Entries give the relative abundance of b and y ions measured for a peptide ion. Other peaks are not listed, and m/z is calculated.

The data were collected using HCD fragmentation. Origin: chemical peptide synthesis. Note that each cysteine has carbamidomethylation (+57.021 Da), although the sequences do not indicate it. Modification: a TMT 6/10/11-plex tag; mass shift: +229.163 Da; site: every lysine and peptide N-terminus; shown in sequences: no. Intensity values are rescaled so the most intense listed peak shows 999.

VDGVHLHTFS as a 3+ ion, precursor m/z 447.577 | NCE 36
-----
106.0499;200 [y1]
253.1183;190 [y2]
329.2386;140 [b1]
354.1660;10 [y3]
369.2108;999 [b5 2+]
425.7528;200 [b6 2+]
444.2656;559 [b2]
491.2249;30 [y4]
494.2823;250 [b7 2+]
501.2870;779 [b3]
544.8062;50 [b8 2+]
600.3555;809 [b4]
604.3090;10 [y5]
737.4144;559 [b5]
850.4984;350 [b6]
-----

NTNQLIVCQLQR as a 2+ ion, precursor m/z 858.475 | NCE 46
-----
175.1190;549 [y1]
303.1775;110 [y2]
344.2131;420 [b1]
416.2616;90 [y3]
445.2608;200 [b2]
544.3202;60 [y4]
559.3038;450 [b3]
687.3623;999 [b4]
704.3508;80 [y5]
800.4464;549 [b5]
803.4193;70 [y6]
913.5305;170 [b6]
916.5033;60 [y7]
1012.5989;50 [b7]
1029.5874;50 [y8]
1157.6460;20 [y9]
1172.6295;20 [b8]
1271.6888;30 [y10]
-----

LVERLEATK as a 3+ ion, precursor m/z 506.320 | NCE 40
-----
239.1653;40 [y2 2+]
343.2543;585 [b1]
364.2368;414 [b4 2+]
376.2757;726 [y1]
420.7789;40 [b5 2+]
442.3227;757 [b2]
473.7978;323 [y6 2+]
477.3234;797 [y2]
485.3002;323 [b6 2+]
520.8187;61 [b7 2+]
538.3191;91 [y7 2+]
548.3605;999 [y3]
571.3653;585 [b3]
587.8533;333 [y8 2+]
677.4031;585 [y4]
727.4664;30 [b4]
790.4872;414 [y5]
969.5930;50 [b6]
1040.6301;30 [b7]
1141.6779;40 [b8]
1174.6993;20 [y8]
-----

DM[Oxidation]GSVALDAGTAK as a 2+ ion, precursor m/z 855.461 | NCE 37
-----
345.1971;617 [b1]
376.2757;646 [y1]
447.3128;411 [y2]
492.2325;59 [b2]
548.3605;176 [y3]
605.3820;382 [y4]
636.2861;147 [b4]
676.4191;999 [y5]
735.3544;118 [b5]
791.4460;382 [y6]
806.3916;147 [b6]
904.5301;264 [y7]
919.4756;59 [b7]
975.5672;353 [y8]
1034.5026;147 [b8]
1074.6356;118 [y9]
1105.5397;29 [b9]
1161.6677;59 [y10]
1218.6891;147 [y11]
-----

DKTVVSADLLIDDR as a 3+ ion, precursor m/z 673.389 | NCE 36
-----
175.1190;450 [y1]
290.1459;679 [y2]
345.1971;80 [b1]
351.7312;40 [b2 2+]
402.2550;170 [b3 2+]
405.1729;30 [y3]
451.7892;290 [b4 2+]
501.3234;240 [b5 2+]
518.2569;50 [y4]
544.8394;150 [b6 2+]
580.3580;80 [b7 2+]
631.3409;70 [y5]
637.8715;999 [b8 2+]
694.4135;460 [b9 2+]
744.4250;250 [y6]
750.9555;190 [b10 2+]
807.4976;30 [b11 2+]
837.4854;110 [y13 2+]
859.4520;60 [y7]
865.0110;180 [b12 2+]
922.5245;120 [b13 2+]
1001.6395;40 [b5]
1017.5211;180 [y9]
1116.5895;160 [y10]
1215.6580;40 [y11]
1274.7356;60 [b8]
1316.7056;30 [y12]
1387.8197;10 [b9]
-----

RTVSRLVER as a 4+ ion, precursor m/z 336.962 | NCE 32
-----
175.1190;519 [y1]
193.6393;80 [b1 2+]
202.1186;30 [y3 2+]
244.1631;30 [b2 2+]
258.6606;20 [y4 2+]
277.1784;130 [b5 3+]
293.6974;40 [b3 2+]
304.1616;380 [y2]
314.8730;20 [b6 3+]
336.7112;330 [y5 2+]
337.2133;999 [b4 2+]
347.8959;10 [b7 3+]
380.2272;500 [y6 2+]
390.9101;100 [b8 3+]
403.2299;490 [y3]
415.2639;20 [b5 2+]
429.7614;250 [y7 2+]
480.2853;210 [y8 2+]
516.3140;440 [y4]
672.4152;30 [y5]
673.4194;40 [b4]
-----

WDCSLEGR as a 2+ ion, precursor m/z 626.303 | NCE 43
-----
175.1190;519 [y1]
232.1404;999 [y2]
416.2495;220 [b1]
474.2671;80 [y4]
531.2765;440 [b2]
561.2991;140 [y5]
691.3071;300 [b3]
721.3298;679 [y6]
778.3391;490 [b4]
836.3567;220 [y7]
891.4232;170 [b5]
1020.4658;80 [b6]
1077.4873;80 [b7]
-----

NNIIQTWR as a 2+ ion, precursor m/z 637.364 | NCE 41
-----
175.1190;999 [y1]
344.2131;330 [b1]
361.1983;120 [y2]
458.2561;929 [b2]
462.2459;160 [y3]
571.3401;889 [b3]
590.3045;110 [y4]
684.4242;539 [b4]
703.3886;120 [y5]
812.4828;290 [b5]
816.4727;100 [y6]
913.5305;110 [b6]
930.5156;80 [y7]
-----

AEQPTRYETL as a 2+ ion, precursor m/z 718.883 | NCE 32
-----
132.1019;70 [y1]
233.1496;310 [y2]
301.2073;380 [b1]
362.1922;30 [y3]
430.2499;659 [b2]
456.7587;539 [b6 2+]
525.2555;20 [y4]
538.2903;110 [b7 2+]
558.3085;749 [b3]
602.8116;999 [b8 2+]
653.3354;509 [b9 2+]
655.3613;30 [b4]
681.3566;40 [y5]
756.4089;110 [b5]
782.4043;20 [y6]
879.4570;260 [y7]
1007.5156;180 [y8]
1136.5582;150 [y9]
1204.6160;20 [b8]
-----

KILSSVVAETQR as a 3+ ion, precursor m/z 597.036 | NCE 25
-----
175.1190;310 [y1]
294.2177;170 [b1 2+]
350.7597;330 [b2 2+]
404.2252;509 [y3]
407.3018;999 [b3 2+]
450.8178;340 [b4 2+]
494.3338;440 [b5 2+]
533.2678;120 [y4]
543.8680;739 [b6 2+]
593.4022;709 [b7 2+]
604.3049;280 [y5]
628.9208;390 [b8 2+]
693.4421;869 [b9 2+]
703.3734;400 [y6]
743.9659;150 [b10 2+]
802.4418;140 [y7]
807.9952;160 [b11 2+]
889.4738;180 [y8]
976.5058;430 [y9]
1089.5898;190 [y10]
1202.6740;110 [y11]
-----

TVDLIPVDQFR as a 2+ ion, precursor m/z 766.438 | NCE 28
-----
175.1190;190 [y1]
322.1874;30 [y2]
331.2179;240 [b1]
430.2863;160 [b2]
450.2459;999 [y3]
545.3132;809 [b3]
565.2729;30 [y4]
658.3973;260 [b4]
761.3940;440 [y6]
771.4814;709 [b5]
874.4781;70 [y7]
967.6025;40 [b7]
987.5622;330 [y8]
1082.6295;220 [b8]
1102.5891;80 [y9]
1201.6576;70 [y10]
1210.6881;10 [b9]
1357.7565;20 [b10]
-----

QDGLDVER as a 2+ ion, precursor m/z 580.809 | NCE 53
-----
175.1190;999 [y1]
304.1616;80 [y2]
358.2288;180 [b1]
403.2299;320 [y3]
473.2557;270 [b2]
518.2569;20 [y4]
530.2772;260 [b3]
643.3613;60 [b4]
688.3624;90 [y6]
758.3882;190 [b5]
-----